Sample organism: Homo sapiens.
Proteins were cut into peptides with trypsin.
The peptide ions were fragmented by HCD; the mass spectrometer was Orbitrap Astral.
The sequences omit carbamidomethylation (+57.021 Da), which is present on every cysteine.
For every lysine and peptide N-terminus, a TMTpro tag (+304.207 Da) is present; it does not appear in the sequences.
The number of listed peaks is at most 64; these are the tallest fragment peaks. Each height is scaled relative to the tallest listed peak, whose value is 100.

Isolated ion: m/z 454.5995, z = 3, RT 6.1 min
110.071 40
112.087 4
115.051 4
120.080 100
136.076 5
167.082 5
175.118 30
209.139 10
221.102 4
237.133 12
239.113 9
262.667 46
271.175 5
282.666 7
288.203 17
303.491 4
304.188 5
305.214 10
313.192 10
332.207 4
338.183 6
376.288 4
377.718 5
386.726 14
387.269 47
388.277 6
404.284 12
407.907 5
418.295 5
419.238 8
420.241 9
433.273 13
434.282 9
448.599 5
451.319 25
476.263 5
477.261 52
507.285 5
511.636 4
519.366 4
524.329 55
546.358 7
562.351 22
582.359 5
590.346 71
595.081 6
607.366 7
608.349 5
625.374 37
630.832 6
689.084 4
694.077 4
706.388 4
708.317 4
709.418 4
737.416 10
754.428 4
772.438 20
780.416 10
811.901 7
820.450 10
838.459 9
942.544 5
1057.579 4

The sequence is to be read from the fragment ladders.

A neutral mass of 1360.777 Da follows from the precursor at m/z 454.5995 with charge 3+.

y series, read from the C-terminus, beginning at water plus a proton (19.018):
y1 175.118: +156.100 = R
y2 288.203: +113.085 = L/I
y3 387.269: +99.066 = V
y4 524.329: +137.060 = H
y5 625.374: +101.045 = T
y6 772.438: +147.064 = F
y8 942.544: +170.106 = a gap that fits A + V, or G + L/I (order open)
Subtracting the last y ion from MH+: 419.24 = D with the terminal +304.21

The b ions, taken from the N-terminus, build up from a proton (1.007):
b1 420.241: +419.234 = D with the terminal +304.21
b2 477.261: +57.020 = G
b3 590.346: +113.085 = L/I
b4 737.416: +147.070 = F
b5 838.459: +101.043 = T

The matched sequence, DGLFTHVLR, has a theoretical mass of 1360.779 Da. Telling L from I takes more than these masses.

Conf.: 0.99
Fragment matches:
y(1) +R 175.118
y(2) +L 288.203
y(3) +V 387.269
y(4) +H 524.329
y(4)(2+) 262.667
y(5) +T 625.374
y(5)(2+) 313.192
y(6) +F 772.438
y(6)(2+) 386.726
y(8) +GL 942.544
b(1) +D 420.241
b(2) +G 477.261
b(3) +L 590.346
b(4) +F 737.416
b(5) +T 838.459
y(2)-17 271.175
y(5)-18 607.366
y(5)-17 608.349
y(5)-18(2+) 304.188
y(6)-18 754.428
y(6)-18(2+) 377.718
b(5)-18 820.450
a(3) 562.351
a(4) 709.418
precursor-18(3+) 448.599
internal HV-28 209.139
internal TH-18 221.102
internal HV 237.133
internal TH 239.113
internal THV 338.183
immonium H 110.071
immonium R-17 112.087
immonium F 120.080
intact tag 305.214